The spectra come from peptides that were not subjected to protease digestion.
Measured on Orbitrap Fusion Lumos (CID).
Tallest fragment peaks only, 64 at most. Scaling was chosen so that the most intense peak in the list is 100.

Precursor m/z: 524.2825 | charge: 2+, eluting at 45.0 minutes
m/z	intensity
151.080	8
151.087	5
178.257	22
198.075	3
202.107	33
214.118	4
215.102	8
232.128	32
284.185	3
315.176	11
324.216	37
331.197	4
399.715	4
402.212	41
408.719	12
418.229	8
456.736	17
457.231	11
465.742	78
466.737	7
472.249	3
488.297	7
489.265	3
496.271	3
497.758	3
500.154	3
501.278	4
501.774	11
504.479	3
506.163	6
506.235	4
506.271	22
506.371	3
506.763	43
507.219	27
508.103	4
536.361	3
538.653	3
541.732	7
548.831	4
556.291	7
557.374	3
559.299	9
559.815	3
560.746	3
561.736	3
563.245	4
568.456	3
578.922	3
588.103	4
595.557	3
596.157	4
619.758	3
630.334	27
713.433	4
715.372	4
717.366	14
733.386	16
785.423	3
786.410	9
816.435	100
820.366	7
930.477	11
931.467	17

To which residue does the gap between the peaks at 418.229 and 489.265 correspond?
The step is 71.036; alanine (A) has residue mass 71.037 and matches it.

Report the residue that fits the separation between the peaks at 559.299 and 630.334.
They sit 71.035 apart, and that matches alanine (A) (residue mass 71.037).

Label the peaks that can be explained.
214.118 [y2-18], 215.102 [y2-17], 232.128 [y2], 315.176 [b3], 331.197 [y3], 399.715 [b8-18^2+], 408.719 [b8^2+], 418.229 [y4], 456.736 [b9-18^2+], 457.231 [b9-17^2+], 465.742 [b9^2+], 489.265 [y5], 559.299 [b5], 630.334 [b6], 715.372 [y7-18], 717.366 [b7], 733.386 [y7], 816.435 [b8], 930.477 [b9]

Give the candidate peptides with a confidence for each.
ASRPFASVNV
Estimated confidence: near certain
Next best: nothing close

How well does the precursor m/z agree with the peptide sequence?
The theoretical m/z is 524.2827, which gives an error of -0.4 ppm.

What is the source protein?
Attractin (ATRN, O75882), residues 1324 to 1333.

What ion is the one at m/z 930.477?
That peak, m/z 930.477, is b9: the first 9 residues (ASRPFASVN), charge 1+.

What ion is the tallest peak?
The peak at m/z 816.435 is assigned to b8, which represents the first 8 residues (ASRPFASV), charge 1+.